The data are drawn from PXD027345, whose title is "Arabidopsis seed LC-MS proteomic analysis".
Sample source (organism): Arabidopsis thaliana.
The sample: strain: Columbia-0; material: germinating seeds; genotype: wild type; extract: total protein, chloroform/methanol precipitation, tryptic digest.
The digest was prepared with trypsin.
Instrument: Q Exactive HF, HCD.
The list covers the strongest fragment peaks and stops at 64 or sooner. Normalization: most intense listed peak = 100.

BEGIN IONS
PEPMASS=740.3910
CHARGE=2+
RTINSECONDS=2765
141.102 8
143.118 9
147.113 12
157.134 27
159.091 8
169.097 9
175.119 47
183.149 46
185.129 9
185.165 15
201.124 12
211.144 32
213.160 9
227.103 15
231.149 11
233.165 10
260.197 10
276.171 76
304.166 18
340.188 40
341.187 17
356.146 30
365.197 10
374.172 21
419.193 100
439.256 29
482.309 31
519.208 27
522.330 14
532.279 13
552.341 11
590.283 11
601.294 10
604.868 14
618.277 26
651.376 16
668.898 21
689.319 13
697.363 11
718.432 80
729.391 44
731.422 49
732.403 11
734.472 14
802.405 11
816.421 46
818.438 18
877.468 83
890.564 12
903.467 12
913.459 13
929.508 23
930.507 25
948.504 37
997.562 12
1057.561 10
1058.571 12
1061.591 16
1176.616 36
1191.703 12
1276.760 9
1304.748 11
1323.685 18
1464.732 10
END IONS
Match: (cam)-VFDLAPEEYVLK
Probability correct: 0.85
Other candidates: something else [0.15]
PTMs: carbamidomethylation on the N-terminus
Calculated monoisotopic mass: 1478.7657 Da
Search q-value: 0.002
Observed mass: 1478.767 Da
Residues whose order the peaks leave open: P6-E7, Y9-V10
Ion assignments: 147.113 is y1; 260.197 is y2; 276.171 is a2; 304.166 is b2; 356.146 is int PEE; 419.193 is b3; 519.208 is int PEEY; 522.330 is y4; 532.279 is b4; 618.277 is int PEEYV; 651.376 is y5; 877.468 is y7; 948.504 is y8; 1061.591 is y9; 1176.616 is y10; 1323.685 is y11